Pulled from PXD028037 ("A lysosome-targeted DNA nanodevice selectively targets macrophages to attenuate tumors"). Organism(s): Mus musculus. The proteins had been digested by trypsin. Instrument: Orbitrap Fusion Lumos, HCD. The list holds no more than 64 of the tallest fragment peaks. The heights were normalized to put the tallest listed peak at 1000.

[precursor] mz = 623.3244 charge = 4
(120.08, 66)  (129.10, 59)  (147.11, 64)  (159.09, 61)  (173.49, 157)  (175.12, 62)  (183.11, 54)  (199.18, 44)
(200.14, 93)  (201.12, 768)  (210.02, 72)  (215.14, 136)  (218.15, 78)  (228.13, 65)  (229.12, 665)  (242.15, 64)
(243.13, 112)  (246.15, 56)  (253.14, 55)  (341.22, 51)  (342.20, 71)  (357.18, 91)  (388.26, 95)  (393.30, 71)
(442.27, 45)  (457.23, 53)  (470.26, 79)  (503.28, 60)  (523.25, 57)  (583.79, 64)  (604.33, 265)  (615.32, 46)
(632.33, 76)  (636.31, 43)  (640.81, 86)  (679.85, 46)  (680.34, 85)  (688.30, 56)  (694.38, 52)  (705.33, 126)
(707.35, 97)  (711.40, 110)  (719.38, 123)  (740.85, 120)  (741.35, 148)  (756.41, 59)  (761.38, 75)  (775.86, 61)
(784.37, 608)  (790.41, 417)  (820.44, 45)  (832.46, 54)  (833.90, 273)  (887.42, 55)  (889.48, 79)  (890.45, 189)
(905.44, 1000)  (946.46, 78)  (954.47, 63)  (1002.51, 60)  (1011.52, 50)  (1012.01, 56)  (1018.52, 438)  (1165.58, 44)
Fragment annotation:
y1	175.12
y2	246.15
y5	632.33
y6	761.38
y7	889.48
y8	1018.52
y9	1165.58
y10^2	640.81
y11^2	705.33
y12^2	740.85
y13^2	784.37
y13^3	523.25
y14^2	833.90
y15^2	890.45
y16^2	954.47
b2	243.13
b3	357.18
b4	470.26
b6	711.40
y5-17	615.32
y13-17^2	775.86
y17-17^2	1002.51
b6-17	694.38
a2	215.14
a4	442.27
int(NLL)	341.22
immonium F	120.08
y12^2 13C	741.35
Candidate: LENLLQLVSAEDFEKEKEEAR - near certain
Mods: none
Monoisotopic mass: 2489.2649 Da
Error: +1.4 ppm
Explained intensity: 39%
Order not shown by the fragments: L1-E2, K17-E19